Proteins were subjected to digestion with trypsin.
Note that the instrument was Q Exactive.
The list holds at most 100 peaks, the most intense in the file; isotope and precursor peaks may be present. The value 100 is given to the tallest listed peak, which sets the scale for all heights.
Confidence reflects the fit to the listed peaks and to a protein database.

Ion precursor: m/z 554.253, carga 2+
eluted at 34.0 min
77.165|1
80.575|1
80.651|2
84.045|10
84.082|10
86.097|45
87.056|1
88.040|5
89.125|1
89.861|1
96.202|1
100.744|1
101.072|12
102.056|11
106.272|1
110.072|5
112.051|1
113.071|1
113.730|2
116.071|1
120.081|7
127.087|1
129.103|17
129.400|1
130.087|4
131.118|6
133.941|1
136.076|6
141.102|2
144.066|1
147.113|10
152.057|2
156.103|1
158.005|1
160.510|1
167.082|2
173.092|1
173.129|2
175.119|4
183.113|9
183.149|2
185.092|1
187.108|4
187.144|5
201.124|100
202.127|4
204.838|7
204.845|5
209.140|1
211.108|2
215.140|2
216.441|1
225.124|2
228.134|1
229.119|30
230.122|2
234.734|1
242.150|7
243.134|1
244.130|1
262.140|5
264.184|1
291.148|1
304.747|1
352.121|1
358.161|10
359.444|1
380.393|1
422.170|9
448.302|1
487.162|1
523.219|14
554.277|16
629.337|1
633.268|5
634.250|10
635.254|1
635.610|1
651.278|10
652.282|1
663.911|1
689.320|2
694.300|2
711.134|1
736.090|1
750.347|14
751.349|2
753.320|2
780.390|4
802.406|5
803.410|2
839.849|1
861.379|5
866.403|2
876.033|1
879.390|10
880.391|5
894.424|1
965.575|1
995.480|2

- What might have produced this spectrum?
  DLEVQTC(+57.02)DK
Confidence: near certain

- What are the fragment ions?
  a2 at 201.124; imm(L/I) at 86.097; b2 at 229.119; y1-H2O at 129.103; y6 at 750.347; y4 at 523.219; imm(Q) at 101.072; imm(E) at 102.056; b3 at 358.161; y1 at 147.113; y5 at 651.278; y7 at 879.390; y5-NH3 at 634.250; imm(K-NH3) at 84.082; imm(E-H2O) at 84.045; y3 at 422.170; y2 at 262.140; y7-H2O at 861.379; y7 M+1 at 880.391; y5-H2O at 633.268; a1 at 88.040; y1-NH3 at 130.087; a2 M+1 at 202.127; b2-H2O at 211.108; b2 M+1 at 230.122; y6 M+1 at 751.349; internal LE-CO at 215.140; internal LE-H2O at 225.124; y5 M+1 at 652.282; y5-NH3 M+1 at 635.254; internal VQ at 228.134; internal LE at 243.134; y2-H2O at 244.130

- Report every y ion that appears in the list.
  y1, y2, y3, y4, y5, y6 and y7.

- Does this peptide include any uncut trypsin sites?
  No.

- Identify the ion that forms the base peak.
  What appears at m/z 201.124 is a2, namely the first 2 residues (DL), charge 1+, minus CO.

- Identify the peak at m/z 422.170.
  At m/z 422.170: y3, corresponding to the last 3 residues (CDK), charge 1+.